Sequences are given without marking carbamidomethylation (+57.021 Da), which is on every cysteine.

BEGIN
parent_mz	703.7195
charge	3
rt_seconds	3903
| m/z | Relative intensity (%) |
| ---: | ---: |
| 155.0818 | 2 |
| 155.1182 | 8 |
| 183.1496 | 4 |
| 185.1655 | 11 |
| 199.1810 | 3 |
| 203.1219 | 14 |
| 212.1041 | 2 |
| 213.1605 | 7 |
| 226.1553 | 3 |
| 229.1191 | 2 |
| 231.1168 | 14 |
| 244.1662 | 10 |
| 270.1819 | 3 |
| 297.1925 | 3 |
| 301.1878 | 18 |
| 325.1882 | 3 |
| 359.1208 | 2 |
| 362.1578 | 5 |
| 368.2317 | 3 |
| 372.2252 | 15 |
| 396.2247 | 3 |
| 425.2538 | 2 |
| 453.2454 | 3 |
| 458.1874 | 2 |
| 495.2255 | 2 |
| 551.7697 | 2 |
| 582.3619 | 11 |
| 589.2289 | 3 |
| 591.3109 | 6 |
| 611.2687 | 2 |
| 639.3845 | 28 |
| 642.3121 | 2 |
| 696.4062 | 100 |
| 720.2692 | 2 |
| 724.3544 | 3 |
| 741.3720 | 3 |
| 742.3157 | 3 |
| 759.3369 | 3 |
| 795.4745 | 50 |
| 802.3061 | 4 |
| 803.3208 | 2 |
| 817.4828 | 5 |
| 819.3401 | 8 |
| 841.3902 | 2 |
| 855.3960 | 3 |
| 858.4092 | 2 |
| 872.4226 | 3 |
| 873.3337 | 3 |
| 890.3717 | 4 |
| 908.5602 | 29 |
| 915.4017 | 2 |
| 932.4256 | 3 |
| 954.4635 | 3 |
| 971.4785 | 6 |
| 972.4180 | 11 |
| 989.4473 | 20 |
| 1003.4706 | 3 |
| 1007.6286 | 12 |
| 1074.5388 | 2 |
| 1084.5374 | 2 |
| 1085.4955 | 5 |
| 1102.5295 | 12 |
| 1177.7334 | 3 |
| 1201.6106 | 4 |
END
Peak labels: 244.17 y2 +PK | 301.19 y3 +G | 372.23 y4 +A | 582.36 y6 +PI | 639.38 y7 +G | 696.41 y8 +G | 795.47 y9 +V | 908.56 y10 +L | 1007.63 y11 +V | 1177.73 y13 +GI | 231.12 b2 +VM | 362.16 b3 +M | 819.34 b7 | 932.43 b8 +L | 989.45 b9 +G | 1102.53 b10 +I | 226.16 y2-H2O | 802.31 b7-NH3 | 915.40 b8-NH3 | 972.42 b9-NH3 | 1085.50 b10-NH3 | 203.12 a2 | 1074.54 a10 | 155.08 internal GP | 185.17 internal IV-CO | 212.10 internal GGP | 213.16 internal IV | 270.18 internal GIV | 325.19 internal GGPI | 359.12 internal DNE | 458.19 internal VDNE
Suggested sequence: VMMVDNELGIVLVGGPIAGPK - very high
Elemental formula: C94H161N23O27S2 | Theoretical neutral mass: 2108.1374 Da | Precursor error: -0.3 ppm | Bond coverage: 14 of 20 | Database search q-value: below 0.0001 | Neutral mass: 2108.137 Da | Order not shown by the fragments: V1-M2, V4-E7, P16-I17, P20-K21

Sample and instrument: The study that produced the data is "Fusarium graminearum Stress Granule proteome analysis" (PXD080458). The sample derives from Fusarium graminearum. Recorded for this sample: extract: stress granule-enriched fraction. For digestion, trypsin was used. Recorded on Q Exactive.